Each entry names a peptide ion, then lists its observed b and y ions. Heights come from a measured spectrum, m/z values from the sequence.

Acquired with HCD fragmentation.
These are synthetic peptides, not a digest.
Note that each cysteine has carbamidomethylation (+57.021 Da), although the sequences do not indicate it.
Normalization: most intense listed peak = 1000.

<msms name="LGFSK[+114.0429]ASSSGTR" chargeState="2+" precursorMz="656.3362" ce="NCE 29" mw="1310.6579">
<peak_mz>171.113 175.119 318.181 333.188 405.213 420.220 454.233 497.749 507.252 571.283 594.284 599.794 665.321 718.388 805.420 907.459 979.484 994.491 1141.560 1198.581</peak_mz>
<RelativeIntensity>60 40 90 60 50 110 120 420 190 420 640 390 1000 120 50 290 20 420 60 80</RelativeIntensity>
<label>"b2" "y1" "b3" "y3" "b4" "y4" "y8^2+" "y9^2+" "y5" "y10^2+" "y6" "y11^2+" "y7" "b6" "b7" "y8" "b9" "y9" "y10" "y11"</label>
</msms>

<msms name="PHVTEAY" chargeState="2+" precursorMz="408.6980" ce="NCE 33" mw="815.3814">
<peak_mz>182.081 235.119 253.118 334.187 435.235 564.278 635.315</peak_mz>
<RelativeIntensity>1000 930 120 200 80 200 110</RelativeIntensity>
<label>"y1" "b2" "y2" "b3" "b4" "b5" "b6"</label>
</msms>

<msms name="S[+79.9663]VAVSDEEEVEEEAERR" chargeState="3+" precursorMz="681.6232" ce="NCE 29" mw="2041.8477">
<peak_mz>166.114 175.119 267.074 331.220 338.111 509.252 573.773 638.294 660.342 702.815 760.329 789.385 803.845 853.379 888.898 938.432</peak_mz>
<RelativeIntensity>10 30 70 40 120 20 30 40 10 120 140 10 1000 800 700 30</RelativeIntensity>
<label>"y2^2+" "y1" "b2" "y2" "b3" "y8^2+" "y9^2+" "y10^2+" "y5" "y11^2+" "y12^2+" "y6" "y13^2+" "y14^2+" "y15^2+" "y16^2+"</label>
</msms>

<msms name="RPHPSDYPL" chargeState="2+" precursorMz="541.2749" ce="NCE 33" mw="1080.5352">
<peak_mz>229.155 254.161 288.156 345.670 391.220 392.218 427.201 475.728 575.305 690.332 691.330 828.389 853.395</peak_mz>
<RelativeIntensity>910 310 20 170 100 40 40 20 10 1000 270 20 630</RelativeIntensity>
<label>"y2" "b2" "b5^2+" "b6^2+" "b3" "y3" "b7^2+" "b8^2+" "b5" "b6" "y6" "y7" "b7"</label>
</msms>

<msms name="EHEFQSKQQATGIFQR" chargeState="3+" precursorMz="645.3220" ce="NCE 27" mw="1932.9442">
<peak_mz>175.119 267.109 303.178 361.203 396.151 450.246 460.751 543.220 563.330 571.765 588.828 607.283 620.352 632.344 657.807 671.278 696.373 721.399 769.907 792.436 834.429 886.405 920.495 1048.553</peak_mz>
<RelativeIntensity>205 667 77 103 410 205 51 128 77 77 231 103 667 359 77 128 179 820 769 539 1000 77 359 282</RelativeIntensity>
<label>"y1" "b2" "y2" "y6^2+" "b3" "y3" "y8^2+" "b4" "y4" "b9^2+" "y10^2+" "b10^2+" "y5" "y11^2+" "b11^2+" "b5" "y12^2+" "y6" "y13^2+" "y7" "y14^2+" "b7" "y8" "y9"</label>
</msms>

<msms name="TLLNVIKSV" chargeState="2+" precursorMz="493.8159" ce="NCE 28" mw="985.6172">
<peak_mz>118.086 205.118 215.139 328.223 333.213 386.750 435.276 442.266 443.292 446.297 541.334 545.366 654.419 659.409 772.493 869.545 885.577</peak_mz>
<RelativeIntensity>50 170 1000 110 460 90 10 80 30 330 140 210 40 600 940 50 30</RelativeIntensity>
<label>"y1" "y2" "b2" "b3" "y3" "y7^2+" "b8^2+" "b4" "y8^2+" "y4" "b5" "y5" "b6" "y6" "y7" "b8" "y8"</label>
</msms>

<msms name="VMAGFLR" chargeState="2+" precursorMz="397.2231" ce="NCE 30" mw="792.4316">
<peak_mz>175.119 231.116 288.203 435.271 492.293 563.330 694.370</peak_mz>
<RelativeIntensity>100 100 20 20 180 1000 340</RelativeIntensity>
<label>"y1" "b2" "y2" "y3" "y4" "y5" "y6"</label>
</msms>

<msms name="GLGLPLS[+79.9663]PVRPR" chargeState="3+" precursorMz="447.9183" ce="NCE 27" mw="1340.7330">
<peak_mz>171.113 175.119 228.134 272.172 312.701 341.218 396.200 428.273 501.268 557.810 586.321 624.394 791.392 1001.529</peak_mz>
<RelativeIntensity>290 30 510 190 140 60 60 30 1000 50 420 120 30 20</RelativeIntensity>
<label>"b2" "y1" "b3" "y2" "y5^2+" "b4" "y6^2+" "y3" "y8^2+" "y9^2+" "y10^2+" "y5" "y6" "y8"</label>
</msms>

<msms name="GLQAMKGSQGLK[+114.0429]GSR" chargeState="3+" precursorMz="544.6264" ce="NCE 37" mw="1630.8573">
<peak_mz>171.113 175.119 262.151 281.159 299.171 319.172 370.208 473.757 502.268 561.310 566.315 631.835 657.353 667.354 674.394 731.416 859.474 901.456 946.506 1003.528 1131.623 1262.663</peak_mz>
<RelativeIntensity>330 190 50 40 180 580 100 40 40 610 500 190 50 280 180 700 150 50 240 1000 210 70</RelativeIntensity>
<label>"b2" "y1" "y2" "y4^2+" "b3" "y3" "b4" "y8^2+" "y9^2+" "y4" "y10^2+" "y11^2+" "b12^2+" "y12^2+" "y5" "y6" "y7" "b9" "y8" "y9" "y10" "y11"</label>
</msms>

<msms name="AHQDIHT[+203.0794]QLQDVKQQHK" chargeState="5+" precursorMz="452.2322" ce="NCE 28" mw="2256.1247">
<peak_mz>147.113 209.103 284.172 334.696 337.162 351.670 384.230 452.189 505.773 540.289 562.315 565.273 668.384 882.479</peak_mz>
<RelativeIntensity>170 890 30 80 130 40 470 1000 80 180 30 80 100 40</RelativeIntensity>
<label>"y1" "b2" "y2" "y5^2+" "b3" "b6^2+" "y6^2+" "b4" "y8^2+" "y4" "y9^2+" "b5" "y5" "y7"</label>
</msms>

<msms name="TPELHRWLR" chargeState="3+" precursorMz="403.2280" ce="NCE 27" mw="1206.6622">
<peak_mz>175.119 199.108 288.203 315.695 384.225 440.767 474.282 505.288 553.815 578.293</peak_mz>
<RelativeIntensity>125 75 38 38 100 350 38 725 1000 13</RelativeIntensity>
<label>"y1" "b2" "y2" "y4^2+" "y5^2+" "y6^2+" "y3" "y7^2+" "y8^2+" "b5"</label>
</msms>

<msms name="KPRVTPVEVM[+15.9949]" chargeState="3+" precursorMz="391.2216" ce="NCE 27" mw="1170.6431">
<peak_mz>166.053 265.122 291.690 340.216 389.750 454.272 503.806 582.372 778.493 907.536</peak_mz>
<RelativeIntensity>1000 100 30 90 300 960 250 80 110 550</RelativeIntensity>
<label>"y1" "y2" "b5^2+" "b6^2+" "b7^2+" "b8^2+" "b9^2+" "b5" "b7" "b8"</label>
</msms>